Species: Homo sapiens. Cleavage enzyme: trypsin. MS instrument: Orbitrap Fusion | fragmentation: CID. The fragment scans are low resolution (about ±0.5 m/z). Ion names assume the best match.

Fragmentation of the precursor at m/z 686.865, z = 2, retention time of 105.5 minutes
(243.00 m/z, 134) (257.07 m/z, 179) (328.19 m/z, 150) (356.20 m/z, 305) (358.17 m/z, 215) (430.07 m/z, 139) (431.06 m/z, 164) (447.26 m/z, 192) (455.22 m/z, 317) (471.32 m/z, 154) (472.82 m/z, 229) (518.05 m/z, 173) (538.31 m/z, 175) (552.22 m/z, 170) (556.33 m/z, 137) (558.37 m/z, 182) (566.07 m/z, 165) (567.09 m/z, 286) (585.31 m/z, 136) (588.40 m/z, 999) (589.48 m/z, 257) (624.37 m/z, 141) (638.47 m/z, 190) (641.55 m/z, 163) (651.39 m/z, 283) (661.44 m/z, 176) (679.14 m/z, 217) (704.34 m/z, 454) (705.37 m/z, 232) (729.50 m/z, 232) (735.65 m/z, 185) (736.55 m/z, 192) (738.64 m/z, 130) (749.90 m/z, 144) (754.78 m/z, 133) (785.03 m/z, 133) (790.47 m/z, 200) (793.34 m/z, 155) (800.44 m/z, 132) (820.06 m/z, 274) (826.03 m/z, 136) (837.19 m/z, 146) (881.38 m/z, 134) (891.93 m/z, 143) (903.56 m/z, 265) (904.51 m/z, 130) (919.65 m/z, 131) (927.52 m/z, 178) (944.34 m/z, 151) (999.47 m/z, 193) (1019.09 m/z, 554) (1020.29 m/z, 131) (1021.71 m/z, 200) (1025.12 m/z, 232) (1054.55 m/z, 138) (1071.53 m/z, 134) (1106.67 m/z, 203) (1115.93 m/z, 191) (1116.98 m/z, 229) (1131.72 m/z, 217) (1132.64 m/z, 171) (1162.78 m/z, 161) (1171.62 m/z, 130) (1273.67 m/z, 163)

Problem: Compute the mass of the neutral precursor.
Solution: (m/z − 1.00728) × 2 = 1371.715 Da.

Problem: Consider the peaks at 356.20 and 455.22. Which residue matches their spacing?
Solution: A difference of 99.02 is observed; it matches valine (V), residue mass 99.07.

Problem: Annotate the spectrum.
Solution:
* 257.07 = b3
* 328.19 = a4
* 356.20 = b4
* 358.17 = y5-H2O
* 447.26 = y6
* 455.22 = b5
* 538.31 = b6-H2O
* 556.33 = b6
* 651.39 = b7-H2O
* 704.34 = y8
* 705.37 = y8 isotope
* 1054.55 = b11

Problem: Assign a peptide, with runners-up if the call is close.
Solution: AGQVVTIWAAGAGAT
P(correct): 0.99

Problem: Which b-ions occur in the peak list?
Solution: b3, b4, b5, b6 and b11.